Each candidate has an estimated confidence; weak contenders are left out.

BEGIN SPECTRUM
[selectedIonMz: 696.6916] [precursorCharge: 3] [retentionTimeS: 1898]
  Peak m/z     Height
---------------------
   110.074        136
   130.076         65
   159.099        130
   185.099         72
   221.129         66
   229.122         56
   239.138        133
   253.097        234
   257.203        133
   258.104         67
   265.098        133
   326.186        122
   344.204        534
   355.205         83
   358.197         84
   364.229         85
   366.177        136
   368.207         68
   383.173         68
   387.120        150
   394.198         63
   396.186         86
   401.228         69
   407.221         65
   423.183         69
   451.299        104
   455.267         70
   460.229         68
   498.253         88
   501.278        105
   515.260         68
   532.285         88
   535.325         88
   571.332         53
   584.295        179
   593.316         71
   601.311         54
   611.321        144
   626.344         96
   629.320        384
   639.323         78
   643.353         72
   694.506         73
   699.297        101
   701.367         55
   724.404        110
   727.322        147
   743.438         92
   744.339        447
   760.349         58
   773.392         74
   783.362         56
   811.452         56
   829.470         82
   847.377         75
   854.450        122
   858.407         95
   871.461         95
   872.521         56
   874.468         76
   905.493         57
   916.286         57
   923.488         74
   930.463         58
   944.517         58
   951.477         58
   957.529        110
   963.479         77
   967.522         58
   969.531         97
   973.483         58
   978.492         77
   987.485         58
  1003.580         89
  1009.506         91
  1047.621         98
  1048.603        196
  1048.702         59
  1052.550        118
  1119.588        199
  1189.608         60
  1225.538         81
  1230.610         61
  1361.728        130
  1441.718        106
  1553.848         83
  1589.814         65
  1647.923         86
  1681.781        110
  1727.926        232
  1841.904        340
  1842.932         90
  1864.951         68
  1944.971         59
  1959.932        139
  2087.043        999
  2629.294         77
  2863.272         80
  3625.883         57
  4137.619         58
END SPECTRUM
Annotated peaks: Imm-H (110.07); y2-NH3 (229.12); y5-H2O (593.32); y5 (611.32); y6 (724.40); b6-NH3 (727.32); b6 (744.34); y7-NH3 (854.45); y7 (871.46); b8-H2O (951.48); b16^2 (978.49); y9 (1119.59); b14 (1727.93); b15 (1842.93)
Candidates: {"DPNRFNPKTFFILHDIN": "almost certain"}
Mods: none
Theoretical neutral mass: 2087.0589 Da
Matched intensity: 18%
Bond coverage: 8 of 16
Measured neutral mass: 2087.053 Da
Order not shown by the fragments: D1-N6, P7-K8, T9-F10, L13-H14

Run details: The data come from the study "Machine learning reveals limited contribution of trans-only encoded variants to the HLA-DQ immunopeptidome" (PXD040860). Taxon: Homo sapiens. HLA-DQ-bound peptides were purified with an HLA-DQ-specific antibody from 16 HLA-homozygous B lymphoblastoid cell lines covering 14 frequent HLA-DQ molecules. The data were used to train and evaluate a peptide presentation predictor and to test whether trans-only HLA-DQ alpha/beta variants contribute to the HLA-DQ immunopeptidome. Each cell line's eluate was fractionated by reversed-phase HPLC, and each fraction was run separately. Recorded for this sample: run type: fraction series; strain: IHW09052; material: HLA-homozygous B lymphoblastoid cells; medium: RPMI with 15% fetal bovine serum and sodium pyruvate; extract: HLA-DQ-bound peptides (SPVL3 antibody affinity eluate); fraction: RP-HPLC fraction 24. Digestion: none; peptides measured without protease treatment. Spectrometer: TripleTOF 5600.